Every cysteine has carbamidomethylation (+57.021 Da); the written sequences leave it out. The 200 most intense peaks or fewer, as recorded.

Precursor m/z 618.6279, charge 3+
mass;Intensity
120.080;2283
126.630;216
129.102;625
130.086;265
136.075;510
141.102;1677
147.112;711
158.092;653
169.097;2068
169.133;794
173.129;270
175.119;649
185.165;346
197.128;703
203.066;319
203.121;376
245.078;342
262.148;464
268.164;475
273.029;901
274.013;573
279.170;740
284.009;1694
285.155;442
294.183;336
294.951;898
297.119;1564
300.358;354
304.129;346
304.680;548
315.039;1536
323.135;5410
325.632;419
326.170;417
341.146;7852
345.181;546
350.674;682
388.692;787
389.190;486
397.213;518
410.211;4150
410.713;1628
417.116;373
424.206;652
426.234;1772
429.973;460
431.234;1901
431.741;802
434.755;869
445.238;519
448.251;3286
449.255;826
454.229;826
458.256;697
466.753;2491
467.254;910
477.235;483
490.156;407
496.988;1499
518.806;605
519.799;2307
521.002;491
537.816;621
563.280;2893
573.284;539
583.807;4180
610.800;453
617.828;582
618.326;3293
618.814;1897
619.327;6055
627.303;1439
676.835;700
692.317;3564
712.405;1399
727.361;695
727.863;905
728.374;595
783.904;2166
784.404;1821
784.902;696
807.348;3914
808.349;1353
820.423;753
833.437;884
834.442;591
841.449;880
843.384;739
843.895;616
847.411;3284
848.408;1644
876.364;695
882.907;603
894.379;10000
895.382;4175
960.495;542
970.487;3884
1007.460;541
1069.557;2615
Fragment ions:
mz,ion
175.12,y(1) +R
262.15,y(2) +S
448.25,y(4) +SV
563.28,y(5) +D
692.32,y(6) +E
807.35,y(7) +D
894.38,y(8) +S
1007.46,y(9) +L
843.38,y(14)++
169.10,b(2) +AP
350.67,b(6)++
847.41,b(7) +F
424.21,b(7)++
960.50,b(8) +L
158.09,y(1)-NH3
876.36,y(8)-H2O
882.91,y(15)-H2O++
141.10,a(2)
120.08,imm(F)
449.26,y(4) isotope
808.35,y(7) isotope
848.41,b(7) isotope
895.38,y(8) isotope
Candidate: APLRDM(ox)FLSDEDSVSR (confident)
Modified residues: oxidation on M6; Formula: C77H124N22O29S; Share of listed intensity explained: 33%; Cleavages seen: 10 of 15; Source protein: pre-mRNA splicing regulator USH1G (USH1G, Q495M9)

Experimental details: The specimen is from Homo sapiens. Digestion protease: trypsin. Fragmentation was done with HCD.